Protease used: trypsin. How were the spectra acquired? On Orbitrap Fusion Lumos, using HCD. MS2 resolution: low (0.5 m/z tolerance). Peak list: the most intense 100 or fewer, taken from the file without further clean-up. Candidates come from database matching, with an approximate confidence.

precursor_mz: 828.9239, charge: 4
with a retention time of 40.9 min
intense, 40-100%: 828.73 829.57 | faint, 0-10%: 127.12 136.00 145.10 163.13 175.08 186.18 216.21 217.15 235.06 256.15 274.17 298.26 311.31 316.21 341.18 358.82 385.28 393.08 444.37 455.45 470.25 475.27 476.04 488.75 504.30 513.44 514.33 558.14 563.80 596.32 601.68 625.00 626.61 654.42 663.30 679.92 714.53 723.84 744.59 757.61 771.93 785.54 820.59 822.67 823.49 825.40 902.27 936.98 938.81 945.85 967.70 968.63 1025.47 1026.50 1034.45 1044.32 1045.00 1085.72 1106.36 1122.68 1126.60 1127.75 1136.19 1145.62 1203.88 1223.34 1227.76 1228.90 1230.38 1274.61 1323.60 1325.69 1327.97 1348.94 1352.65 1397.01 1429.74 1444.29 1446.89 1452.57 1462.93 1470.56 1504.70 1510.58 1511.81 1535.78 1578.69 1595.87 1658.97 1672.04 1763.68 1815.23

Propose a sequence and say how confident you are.
RPHAHLRVPHLEEVMSPVTTPTDEDVGHR
P(correct): 90%
Other candidates: none found

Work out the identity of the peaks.
y1 +R at 175.08, y9 at 1025.47, y9++ at 513.44, y10 +T at 1126.60, y10++ at 563.80, y11 +T at 1227.76, y14 +SPV at 1510.58, y22++ at 1223.34, y28++ at 1578.69, b8 at 967.70, b14 at 1672.04, b14+++ at 558.14, b15++ +M at 902.27, b16++ +S at 945.85, b17+++ +P at 663.30, b4-H2O at 444.37, y9 isotope at 1026.50

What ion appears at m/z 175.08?
The peak at m/z 175.08 is assigned to y1, which represents the last residue (R), charge 1+.

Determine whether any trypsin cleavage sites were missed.
1 skipped, after R7.

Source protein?
Protein Aster-B (Gramd1b, Q80TI0), residues 566 to 594.

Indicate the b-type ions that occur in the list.
b8, b14, b15, b16 and b17.